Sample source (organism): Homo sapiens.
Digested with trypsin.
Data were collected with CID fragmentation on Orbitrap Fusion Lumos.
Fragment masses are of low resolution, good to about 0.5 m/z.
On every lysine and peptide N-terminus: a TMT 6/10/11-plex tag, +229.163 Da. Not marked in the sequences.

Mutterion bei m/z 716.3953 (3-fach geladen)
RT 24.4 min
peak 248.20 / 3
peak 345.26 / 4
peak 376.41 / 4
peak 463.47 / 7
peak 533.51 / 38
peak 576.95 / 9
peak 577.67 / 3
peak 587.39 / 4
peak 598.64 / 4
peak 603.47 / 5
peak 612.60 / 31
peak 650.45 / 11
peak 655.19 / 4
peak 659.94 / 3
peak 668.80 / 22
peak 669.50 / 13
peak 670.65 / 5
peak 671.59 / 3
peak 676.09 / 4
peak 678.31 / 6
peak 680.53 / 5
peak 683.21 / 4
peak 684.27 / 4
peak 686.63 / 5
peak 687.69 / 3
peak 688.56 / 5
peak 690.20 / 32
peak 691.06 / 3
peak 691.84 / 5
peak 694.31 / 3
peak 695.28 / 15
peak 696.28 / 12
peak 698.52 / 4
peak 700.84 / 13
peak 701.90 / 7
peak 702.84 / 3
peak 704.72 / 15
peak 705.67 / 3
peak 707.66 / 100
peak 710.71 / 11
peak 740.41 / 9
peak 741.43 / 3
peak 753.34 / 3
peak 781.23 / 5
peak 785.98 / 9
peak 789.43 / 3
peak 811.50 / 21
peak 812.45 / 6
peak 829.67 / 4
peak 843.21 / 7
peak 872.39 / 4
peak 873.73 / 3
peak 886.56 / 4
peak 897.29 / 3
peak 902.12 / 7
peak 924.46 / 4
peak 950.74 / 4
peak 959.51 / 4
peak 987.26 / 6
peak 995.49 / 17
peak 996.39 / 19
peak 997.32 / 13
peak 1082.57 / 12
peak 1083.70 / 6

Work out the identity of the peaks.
{"b(1)": 345.26, "y(1)": 376.41, "b(5)^2+": 533.51, "b(6)^2+": 576.95, "b(7)^2+": 612.60, "b(8)^2+": 668.80, "b(9)-18^2+": 695.28, "b(9)^2+": 704.72, "prec-18^3+": 710.71, "y(4)": 740.41, "y(4) M+1": 741.43, "b(10)^2+": 785.98, "y(5)": 811.50, "y(5) M+1": 812.45, "b(12)^2+": 886.56, "y(12)^2+": 902.12, "y(6)": 924.46, "b(4)": 950.74, "y(7)": 995.49, "y(8)": 1082.57, "y(8) M+1": 1083.70}

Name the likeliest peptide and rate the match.
DKFTDSAIAM[Dioxidation]NSK (fairly confident, 90%)

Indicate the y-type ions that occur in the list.
y1, y4, y5, y6, y7, y8 and y12.

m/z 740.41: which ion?
The ion observed at m/z 740.41 is y(4). It represents the last 4 residues (MNSK), charge 1+.

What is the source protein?
Ataxin-2-like protein (ATXN2L, Q8WWM7), residues 206 to 218.

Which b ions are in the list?
b1, b4, b5, b6, b7, b8, b9, b10 and b12.